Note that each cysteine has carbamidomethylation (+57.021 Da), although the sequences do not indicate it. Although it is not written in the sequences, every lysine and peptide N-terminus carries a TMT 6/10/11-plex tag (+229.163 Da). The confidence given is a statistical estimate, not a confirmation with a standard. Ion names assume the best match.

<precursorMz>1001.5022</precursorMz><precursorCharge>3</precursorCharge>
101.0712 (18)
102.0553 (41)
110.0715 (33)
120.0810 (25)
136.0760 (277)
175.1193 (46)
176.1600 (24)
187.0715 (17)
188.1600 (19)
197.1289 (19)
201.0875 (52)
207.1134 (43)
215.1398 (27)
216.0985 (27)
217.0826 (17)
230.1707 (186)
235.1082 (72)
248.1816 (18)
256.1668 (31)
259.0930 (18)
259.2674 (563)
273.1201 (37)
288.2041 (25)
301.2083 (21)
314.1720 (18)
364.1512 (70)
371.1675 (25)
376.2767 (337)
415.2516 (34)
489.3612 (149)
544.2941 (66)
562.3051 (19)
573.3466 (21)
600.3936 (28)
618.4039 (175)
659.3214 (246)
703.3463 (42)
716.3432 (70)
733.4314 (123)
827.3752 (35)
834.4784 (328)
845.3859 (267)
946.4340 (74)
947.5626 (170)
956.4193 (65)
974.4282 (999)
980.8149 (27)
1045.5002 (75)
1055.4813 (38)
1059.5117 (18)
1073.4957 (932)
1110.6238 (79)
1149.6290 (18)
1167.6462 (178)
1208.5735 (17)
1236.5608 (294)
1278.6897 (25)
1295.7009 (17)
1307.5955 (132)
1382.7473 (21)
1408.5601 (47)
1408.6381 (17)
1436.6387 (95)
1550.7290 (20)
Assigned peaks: 101.0712 Imm-Q, 102.0553 Imm-E, 136.0760 Imm-Y, 187.0715 int GE, 197.1289 int IT-H2O, 201.0875 int AE, 207.1134 int YA-CO, 215.1398 int IT, 216.0985 int SQ, 217.0826 int TD, 230.1707 tag ion, 235.1082 int YA, 259.0930 int EE, 273.1201 int SQG, 301.2083 b1, 314.1720 int AEL, 364.1512 int YAE, 376.2767 y1, 415.2516 b2, 489.3612 y2, 544.2941 b3, 600.3936 y3-H2O, 618.4039 y3, 659.3214 b4, 716.3432 b5, 733.4314 y4, 827.3752 b6-H2O, 834.4784 y5, 845.3859 b6, 946.4340 a7, 947.5626 y6, 956.4193 b7-H2O, 974.4282 b7, 1045.5002 a8, 1055.4813 b8-H2O, 1073.4957 b8, 1110.6238 y7, 1149.6290 y8-H2O, 1167.6462 y8, 1208.5735 a9, 1236.5608 b9, 1278.6897 y9-NH3, 1295.7009 y9, 1307.5955 b10, 1382.7473 y10, 1408.6381 a11, 1436.6387 b11
Sequence: ANEN(+0.98)GEEVYAELASQGYITDEIK (very high)
Modifications: deamidation on N4; Chemical formula: C125[13C]8H206N28[15N]2O48; Theoretical neutral mass: 3001.4810 Da; Precursor neutral mass: 3001.485 Da; Order taken from the database: L12-A13

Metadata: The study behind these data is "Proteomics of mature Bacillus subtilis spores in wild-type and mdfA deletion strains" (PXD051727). The biological source of the sample is Bacillus subtilis PY79. Digestion of the proteins employed trypsin. The experiment used Orbitrap Fusion as its mass spectrometer.